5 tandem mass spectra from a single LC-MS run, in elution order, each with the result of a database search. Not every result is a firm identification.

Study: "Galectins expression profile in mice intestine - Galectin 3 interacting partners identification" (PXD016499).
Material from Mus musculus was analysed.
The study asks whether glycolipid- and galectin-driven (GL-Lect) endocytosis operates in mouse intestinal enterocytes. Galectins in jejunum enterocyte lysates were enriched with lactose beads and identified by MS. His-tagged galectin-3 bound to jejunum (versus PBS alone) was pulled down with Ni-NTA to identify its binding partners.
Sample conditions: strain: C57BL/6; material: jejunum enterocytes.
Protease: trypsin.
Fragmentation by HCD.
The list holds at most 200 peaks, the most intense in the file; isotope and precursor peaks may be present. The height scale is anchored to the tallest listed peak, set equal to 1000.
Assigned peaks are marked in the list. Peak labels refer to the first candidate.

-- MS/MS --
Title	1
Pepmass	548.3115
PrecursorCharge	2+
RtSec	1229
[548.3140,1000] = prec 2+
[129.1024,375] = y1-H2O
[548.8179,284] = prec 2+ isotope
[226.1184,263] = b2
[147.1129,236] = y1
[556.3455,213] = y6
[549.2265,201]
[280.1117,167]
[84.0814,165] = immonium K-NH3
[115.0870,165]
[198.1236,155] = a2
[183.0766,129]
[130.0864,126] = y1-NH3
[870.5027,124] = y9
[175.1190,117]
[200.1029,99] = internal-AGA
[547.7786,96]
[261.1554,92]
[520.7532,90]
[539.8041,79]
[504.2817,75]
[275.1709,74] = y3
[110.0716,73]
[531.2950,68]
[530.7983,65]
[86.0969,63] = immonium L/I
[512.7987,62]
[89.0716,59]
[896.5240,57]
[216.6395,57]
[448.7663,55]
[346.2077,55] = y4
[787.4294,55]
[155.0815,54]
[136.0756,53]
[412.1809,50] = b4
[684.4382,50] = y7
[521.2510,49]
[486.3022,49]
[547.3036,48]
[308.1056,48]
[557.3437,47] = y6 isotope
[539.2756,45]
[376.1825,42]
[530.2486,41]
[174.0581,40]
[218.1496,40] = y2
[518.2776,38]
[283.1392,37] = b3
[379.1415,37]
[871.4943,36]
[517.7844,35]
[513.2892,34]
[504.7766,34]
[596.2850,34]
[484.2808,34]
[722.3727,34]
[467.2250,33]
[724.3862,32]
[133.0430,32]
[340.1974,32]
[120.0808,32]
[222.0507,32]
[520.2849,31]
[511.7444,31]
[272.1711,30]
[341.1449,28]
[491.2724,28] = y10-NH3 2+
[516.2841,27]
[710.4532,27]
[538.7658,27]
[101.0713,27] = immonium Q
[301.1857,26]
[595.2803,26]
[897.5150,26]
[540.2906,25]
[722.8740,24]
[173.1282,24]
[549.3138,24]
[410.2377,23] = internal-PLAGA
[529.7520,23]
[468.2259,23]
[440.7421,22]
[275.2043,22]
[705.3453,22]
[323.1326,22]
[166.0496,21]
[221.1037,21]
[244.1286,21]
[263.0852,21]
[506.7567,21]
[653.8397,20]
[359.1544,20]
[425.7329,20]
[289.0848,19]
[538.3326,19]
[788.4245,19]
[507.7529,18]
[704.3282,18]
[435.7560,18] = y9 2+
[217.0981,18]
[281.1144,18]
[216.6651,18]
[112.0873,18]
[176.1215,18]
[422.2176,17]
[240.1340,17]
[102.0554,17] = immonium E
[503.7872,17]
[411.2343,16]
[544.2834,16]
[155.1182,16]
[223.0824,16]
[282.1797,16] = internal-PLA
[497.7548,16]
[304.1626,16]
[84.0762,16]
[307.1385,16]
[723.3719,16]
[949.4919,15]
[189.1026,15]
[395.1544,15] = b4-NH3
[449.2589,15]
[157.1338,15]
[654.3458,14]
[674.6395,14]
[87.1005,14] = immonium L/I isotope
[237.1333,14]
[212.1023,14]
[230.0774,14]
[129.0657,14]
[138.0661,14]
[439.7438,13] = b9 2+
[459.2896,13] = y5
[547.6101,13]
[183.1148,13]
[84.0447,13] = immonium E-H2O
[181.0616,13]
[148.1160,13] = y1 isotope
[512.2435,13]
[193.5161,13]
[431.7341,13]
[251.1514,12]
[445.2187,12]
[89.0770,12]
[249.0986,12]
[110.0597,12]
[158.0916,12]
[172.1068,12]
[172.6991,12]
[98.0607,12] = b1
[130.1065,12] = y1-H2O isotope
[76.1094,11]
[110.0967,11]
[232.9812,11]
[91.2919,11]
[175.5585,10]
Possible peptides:
- [+26.0157]-AQGEKPLAGAK [very likely]
Matched intensity: 47%

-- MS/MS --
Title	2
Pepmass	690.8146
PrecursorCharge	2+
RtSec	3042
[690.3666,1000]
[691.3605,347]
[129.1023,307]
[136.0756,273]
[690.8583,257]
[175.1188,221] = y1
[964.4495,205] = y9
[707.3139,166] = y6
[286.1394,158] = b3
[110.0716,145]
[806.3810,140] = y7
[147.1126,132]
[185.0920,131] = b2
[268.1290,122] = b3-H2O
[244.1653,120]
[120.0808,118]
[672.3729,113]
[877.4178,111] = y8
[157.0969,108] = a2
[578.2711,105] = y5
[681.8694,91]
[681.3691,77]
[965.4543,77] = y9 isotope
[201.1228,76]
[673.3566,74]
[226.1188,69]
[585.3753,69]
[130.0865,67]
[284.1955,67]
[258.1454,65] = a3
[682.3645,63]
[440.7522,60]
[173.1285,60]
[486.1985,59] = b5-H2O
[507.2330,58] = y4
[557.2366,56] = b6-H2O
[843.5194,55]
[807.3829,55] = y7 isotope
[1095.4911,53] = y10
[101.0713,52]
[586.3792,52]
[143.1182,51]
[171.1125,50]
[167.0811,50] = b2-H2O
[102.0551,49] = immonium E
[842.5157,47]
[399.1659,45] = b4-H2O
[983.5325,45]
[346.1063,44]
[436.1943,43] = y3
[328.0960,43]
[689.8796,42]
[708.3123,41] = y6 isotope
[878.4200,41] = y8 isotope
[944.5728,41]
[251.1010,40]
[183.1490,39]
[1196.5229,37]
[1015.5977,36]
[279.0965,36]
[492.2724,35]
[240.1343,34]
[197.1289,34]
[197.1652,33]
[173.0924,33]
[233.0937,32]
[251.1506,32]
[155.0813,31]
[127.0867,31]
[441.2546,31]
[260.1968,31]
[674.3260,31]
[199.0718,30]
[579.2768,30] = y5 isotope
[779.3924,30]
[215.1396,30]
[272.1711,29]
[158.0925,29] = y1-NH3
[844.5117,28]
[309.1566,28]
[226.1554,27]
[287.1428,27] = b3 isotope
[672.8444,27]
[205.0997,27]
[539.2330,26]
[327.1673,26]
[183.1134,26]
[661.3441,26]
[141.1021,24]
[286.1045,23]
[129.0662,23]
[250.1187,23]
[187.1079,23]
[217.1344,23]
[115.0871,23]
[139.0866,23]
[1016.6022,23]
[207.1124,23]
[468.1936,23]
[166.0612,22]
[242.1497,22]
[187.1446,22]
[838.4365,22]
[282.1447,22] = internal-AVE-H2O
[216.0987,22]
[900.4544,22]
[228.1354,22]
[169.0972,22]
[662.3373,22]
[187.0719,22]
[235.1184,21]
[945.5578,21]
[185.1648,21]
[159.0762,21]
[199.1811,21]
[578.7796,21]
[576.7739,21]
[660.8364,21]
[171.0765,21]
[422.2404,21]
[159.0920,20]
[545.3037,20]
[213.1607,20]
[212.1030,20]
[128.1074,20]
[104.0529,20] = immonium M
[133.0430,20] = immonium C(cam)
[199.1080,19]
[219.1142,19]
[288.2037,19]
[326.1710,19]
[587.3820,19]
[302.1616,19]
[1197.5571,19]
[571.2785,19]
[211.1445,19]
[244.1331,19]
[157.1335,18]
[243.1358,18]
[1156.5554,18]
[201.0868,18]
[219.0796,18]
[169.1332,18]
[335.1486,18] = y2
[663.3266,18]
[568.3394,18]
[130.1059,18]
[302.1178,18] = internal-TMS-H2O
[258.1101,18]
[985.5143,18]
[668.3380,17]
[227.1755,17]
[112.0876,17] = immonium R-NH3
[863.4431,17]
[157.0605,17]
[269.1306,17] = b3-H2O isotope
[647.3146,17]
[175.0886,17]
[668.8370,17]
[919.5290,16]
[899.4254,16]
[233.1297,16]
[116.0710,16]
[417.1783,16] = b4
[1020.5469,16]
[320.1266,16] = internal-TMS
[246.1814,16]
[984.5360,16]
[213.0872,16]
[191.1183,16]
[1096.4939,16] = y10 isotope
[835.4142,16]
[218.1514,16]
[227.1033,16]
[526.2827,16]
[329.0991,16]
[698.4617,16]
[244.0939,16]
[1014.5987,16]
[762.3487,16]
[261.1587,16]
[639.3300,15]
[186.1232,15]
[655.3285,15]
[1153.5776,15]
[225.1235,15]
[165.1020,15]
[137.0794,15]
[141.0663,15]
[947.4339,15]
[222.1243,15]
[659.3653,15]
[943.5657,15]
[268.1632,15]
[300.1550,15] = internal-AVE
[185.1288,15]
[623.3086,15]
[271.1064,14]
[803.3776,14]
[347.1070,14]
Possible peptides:
- [+42.0106]-AATMSAVEAATC[+57.0215]R [very likely]
Formula: C54H93N17O21S2; Matched intensity: 26%

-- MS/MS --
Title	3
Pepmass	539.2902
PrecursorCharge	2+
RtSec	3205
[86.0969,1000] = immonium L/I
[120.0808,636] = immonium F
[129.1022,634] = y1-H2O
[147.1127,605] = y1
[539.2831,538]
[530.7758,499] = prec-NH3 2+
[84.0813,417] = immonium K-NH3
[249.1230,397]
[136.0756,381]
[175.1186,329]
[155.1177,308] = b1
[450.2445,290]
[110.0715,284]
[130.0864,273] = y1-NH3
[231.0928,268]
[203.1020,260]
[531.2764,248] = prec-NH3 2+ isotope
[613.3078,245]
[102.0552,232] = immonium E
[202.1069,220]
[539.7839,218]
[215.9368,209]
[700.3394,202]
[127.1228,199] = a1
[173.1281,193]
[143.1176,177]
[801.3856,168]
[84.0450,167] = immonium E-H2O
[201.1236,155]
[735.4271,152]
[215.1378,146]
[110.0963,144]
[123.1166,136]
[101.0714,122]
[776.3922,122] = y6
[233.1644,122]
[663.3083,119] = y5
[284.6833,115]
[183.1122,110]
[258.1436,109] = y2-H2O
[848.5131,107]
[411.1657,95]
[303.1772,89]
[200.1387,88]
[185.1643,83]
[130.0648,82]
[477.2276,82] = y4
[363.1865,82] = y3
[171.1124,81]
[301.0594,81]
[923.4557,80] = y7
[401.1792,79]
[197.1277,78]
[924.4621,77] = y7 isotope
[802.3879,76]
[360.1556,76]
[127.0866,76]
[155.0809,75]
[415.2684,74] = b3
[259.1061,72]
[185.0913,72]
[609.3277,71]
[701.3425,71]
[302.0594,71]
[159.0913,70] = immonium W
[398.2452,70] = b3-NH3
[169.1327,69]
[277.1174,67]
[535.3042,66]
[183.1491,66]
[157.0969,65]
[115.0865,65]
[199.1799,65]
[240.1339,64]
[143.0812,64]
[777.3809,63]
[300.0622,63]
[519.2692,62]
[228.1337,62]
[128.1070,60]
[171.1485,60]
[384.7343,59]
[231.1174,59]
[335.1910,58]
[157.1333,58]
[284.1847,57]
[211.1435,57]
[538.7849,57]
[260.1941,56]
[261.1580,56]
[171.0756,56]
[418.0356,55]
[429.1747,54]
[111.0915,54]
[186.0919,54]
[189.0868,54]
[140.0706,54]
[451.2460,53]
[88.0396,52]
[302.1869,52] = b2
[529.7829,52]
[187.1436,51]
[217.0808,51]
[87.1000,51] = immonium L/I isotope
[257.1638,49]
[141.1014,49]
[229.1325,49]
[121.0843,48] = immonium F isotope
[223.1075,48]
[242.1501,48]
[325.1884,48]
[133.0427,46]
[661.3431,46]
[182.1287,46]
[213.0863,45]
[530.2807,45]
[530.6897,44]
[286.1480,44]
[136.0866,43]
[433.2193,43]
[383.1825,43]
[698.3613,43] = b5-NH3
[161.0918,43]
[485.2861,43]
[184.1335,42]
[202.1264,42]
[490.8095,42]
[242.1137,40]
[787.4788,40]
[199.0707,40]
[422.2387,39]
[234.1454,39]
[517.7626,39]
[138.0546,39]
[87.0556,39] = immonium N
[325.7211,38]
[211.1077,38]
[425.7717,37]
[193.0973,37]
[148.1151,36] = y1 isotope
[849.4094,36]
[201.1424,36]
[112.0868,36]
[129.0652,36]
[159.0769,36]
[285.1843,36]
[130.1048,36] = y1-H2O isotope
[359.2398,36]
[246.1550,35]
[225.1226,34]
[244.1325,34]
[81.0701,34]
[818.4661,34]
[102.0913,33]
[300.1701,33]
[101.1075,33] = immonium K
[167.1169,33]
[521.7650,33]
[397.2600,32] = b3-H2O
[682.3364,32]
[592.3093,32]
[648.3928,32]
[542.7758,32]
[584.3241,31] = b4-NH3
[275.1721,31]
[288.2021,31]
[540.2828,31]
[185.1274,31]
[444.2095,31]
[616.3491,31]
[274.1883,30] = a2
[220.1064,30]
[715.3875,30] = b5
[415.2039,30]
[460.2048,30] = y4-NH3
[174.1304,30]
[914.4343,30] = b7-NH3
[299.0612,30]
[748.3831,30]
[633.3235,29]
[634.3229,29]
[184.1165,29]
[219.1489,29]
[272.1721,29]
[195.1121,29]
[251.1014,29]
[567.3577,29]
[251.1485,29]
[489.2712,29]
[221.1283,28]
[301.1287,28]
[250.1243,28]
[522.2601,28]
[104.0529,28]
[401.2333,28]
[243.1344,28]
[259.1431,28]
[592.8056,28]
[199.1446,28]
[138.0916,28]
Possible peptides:
- [+26.0157]-KFIWNSEK [likely]

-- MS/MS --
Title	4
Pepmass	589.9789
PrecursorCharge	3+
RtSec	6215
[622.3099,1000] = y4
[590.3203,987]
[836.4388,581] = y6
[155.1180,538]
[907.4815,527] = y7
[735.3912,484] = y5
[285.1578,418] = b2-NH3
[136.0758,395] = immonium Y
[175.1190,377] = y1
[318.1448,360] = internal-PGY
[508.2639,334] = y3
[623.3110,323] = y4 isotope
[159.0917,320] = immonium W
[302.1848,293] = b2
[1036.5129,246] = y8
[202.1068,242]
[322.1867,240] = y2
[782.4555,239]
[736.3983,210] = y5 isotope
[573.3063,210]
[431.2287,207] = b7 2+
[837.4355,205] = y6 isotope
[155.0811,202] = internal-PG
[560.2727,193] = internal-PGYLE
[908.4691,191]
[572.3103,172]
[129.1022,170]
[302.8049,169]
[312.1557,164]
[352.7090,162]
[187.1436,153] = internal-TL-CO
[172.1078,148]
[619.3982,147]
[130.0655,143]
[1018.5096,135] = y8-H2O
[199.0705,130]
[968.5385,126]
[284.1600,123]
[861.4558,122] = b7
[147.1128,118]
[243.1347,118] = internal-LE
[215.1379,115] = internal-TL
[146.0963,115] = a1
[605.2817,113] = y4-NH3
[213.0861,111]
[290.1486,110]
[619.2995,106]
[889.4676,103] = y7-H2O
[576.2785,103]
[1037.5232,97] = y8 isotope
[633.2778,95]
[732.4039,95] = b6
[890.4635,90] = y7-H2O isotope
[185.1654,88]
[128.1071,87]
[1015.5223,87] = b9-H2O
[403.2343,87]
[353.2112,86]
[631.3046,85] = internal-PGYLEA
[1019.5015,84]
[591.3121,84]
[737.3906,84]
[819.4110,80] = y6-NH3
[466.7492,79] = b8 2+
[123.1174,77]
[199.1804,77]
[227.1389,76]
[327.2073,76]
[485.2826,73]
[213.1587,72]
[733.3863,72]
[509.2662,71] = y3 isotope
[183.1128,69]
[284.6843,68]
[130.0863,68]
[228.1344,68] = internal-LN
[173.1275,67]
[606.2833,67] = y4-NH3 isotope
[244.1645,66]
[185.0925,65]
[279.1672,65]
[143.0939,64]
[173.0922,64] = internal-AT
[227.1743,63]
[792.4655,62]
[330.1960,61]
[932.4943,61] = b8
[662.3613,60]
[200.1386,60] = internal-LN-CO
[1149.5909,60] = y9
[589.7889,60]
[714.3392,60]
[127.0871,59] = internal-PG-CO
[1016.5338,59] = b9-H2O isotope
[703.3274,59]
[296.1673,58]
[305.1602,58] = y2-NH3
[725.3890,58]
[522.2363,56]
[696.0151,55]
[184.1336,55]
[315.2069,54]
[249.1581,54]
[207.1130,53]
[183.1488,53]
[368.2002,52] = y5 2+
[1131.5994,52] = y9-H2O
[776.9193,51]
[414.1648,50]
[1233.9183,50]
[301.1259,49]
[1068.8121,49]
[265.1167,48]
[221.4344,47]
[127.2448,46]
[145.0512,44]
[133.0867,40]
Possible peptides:
- [+26.0157]-FKPGYLEATLNWFR [likely]

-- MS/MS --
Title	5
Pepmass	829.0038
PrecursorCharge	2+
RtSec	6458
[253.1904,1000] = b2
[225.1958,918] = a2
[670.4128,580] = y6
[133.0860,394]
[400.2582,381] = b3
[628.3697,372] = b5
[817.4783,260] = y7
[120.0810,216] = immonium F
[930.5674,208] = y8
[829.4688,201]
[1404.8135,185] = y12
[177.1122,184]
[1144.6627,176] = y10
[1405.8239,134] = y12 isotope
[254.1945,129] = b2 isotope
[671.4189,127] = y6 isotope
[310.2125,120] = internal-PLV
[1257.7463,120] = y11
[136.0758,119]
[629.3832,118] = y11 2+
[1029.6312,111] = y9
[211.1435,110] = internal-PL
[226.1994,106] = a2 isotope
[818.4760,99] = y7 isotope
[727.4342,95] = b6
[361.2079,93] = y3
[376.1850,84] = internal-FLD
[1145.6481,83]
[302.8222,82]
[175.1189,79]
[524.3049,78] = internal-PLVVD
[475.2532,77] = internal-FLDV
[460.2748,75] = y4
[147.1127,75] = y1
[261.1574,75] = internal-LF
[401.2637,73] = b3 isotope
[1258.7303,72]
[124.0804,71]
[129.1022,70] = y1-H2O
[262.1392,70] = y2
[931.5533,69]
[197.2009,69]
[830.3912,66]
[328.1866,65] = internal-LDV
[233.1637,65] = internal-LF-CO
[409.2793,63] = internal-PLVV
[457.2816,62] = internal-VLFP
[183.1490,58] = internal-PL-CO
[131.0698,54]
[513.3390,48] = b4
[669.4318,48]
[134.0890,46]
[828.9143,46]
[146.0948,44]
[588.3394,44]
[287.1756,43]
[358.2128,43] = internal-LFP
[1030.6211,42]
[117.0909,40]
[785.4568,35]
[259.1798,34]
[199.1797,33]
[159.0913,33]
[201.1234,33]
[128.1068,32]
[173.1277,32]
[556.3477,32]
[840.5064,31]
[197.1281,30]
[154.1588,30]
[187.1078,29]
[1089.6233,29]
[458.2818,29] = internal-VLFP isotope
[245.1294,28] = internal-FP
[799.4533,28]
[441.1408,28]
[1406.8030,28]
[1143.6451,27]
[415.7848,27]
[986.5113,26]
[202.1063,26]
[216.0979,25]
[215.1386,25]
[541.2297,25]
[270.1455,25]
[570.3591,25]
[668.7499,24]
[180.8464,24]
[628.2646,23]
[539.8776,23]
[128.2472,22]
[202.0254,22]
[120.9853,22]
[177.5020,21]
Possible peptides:
- [+26.0157]-ILFLDVLFPLVVDK [very likely]
Matched intensity: 71%